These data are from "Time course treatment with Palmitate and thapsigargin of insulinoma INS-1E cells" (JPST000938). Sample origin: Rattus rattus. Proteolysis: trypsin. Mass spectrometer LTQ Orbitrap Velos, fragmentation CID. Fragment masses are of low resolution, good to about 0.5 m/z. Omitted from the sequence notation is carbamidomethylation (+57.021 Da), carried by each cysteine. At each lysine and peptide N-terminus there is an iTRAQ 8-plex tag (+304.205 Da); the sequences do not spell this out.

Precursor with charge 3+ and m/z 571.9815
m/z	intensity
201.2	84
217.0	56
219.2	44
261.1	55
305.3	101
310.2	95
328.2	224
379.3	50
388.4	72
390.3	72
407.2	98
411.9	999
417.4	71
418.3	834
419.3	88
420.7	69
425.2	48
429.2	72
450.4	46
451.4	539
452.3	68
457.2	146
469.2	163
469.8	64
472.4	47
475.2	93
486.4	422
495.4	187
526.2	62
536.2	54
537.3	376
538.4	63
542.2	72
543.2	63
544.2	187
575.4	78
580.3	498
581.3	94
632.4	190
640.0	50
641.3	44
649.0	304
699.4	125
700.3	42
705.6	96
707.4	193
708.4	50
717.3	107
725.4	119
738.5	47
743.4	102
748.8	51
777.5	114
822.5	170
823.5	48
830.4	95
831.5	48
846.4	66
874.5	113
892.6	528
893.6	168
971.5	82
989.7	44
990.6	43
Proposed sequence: LFPDDPYE[Dehydrated]K (medium)
Observed mass: 1712.923 Da
Peak annotations:
y1 451.4
y3 725.4
y4 822.5
y4++ 411.9
y5++ 469.2
y7++ 575.4
y8++ 649.0
b1 418.3
b4 777.5
b5 892.6
b6 989.7
b6++ 495.4
b8++ 632.4
y3-H2O 707.4
b5-H2O 874.5
b6-H2O 971.5
b6-H2O++ 486.4
a1 390.3
a2 537.3
b1 M+1 419.3
y1 M+1 452.3
y4 M+1 823.5
b5 M+1 893.6